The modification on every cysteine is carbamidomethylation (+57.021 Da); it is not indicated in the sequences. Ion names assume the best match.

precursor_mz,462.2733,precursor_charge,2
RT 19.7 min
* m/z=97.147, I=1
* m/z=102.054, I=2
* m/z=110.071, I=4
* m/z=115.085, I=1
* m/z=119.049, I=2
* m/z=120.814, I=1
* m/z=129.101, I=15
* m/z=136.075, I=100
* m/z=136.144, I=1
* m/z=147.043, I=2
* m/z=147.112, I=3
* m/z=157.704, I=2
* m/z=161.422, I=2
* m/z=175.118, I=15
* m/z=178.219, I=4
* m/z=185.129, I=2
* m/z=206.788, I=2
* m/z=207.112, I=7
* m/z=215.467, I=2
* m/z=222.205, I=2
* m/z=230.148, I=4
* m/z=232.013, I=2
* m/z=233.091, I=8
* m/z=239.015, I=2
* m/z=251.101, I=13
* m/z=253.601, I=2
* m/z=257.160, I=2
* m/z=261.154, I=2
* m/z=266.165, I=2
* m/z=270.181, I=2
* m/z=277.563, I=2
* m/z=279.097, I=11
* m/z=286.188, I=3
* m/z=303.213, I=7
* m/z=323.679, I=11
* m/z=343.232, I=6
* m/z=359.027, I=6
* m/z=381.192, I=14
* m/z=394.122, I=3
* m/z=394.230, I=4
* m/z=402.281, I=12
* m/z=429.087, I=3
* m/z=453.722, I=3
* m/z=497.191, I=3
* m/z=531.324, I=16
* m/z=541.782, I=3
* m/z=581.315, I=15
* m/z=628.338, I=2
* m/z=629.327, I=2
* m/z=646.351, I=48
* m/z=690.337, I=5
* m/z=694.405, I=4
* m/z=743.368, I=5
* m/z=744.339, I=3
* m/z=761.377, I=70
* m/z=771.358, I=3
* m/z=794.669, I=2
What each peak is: 175.118 -> y(1), 581.315 -> y(5), 694.405 -> y(6), 230.148 -> b(2), 343.232 -> b(3), 110.071 -> immonium H
Rank 1: TKIPAHTR (good, 85%) or other (speculative, 15%)
Chemical formula: C40H70N14O11
From protein: Target of rapamycin complex subunit LST8 (MLST8, Q9BVC4)
Residues: 214-221
Measured neutral mass: 922.532 Da
Probably mixed in: YDDEVKR/2 at m/z 462.72, with 279.097 -> b(2), 303.213 -> y(2), 394.122 -> b(3), 402.281 -> y(3), 531.324 -> y(4), 646.351 -> y(5), 761.377 -> y(6)

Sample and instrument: This one is from Homo sapiens. The sample: material: retinal pigment epithelium, organelle-enriched fraction; clinical group: early AMD (Minnesota Grading System stage 2). Proteins were proteolysed with trypsin. Mass spectrometer: Orbitrap Fusion Lumos.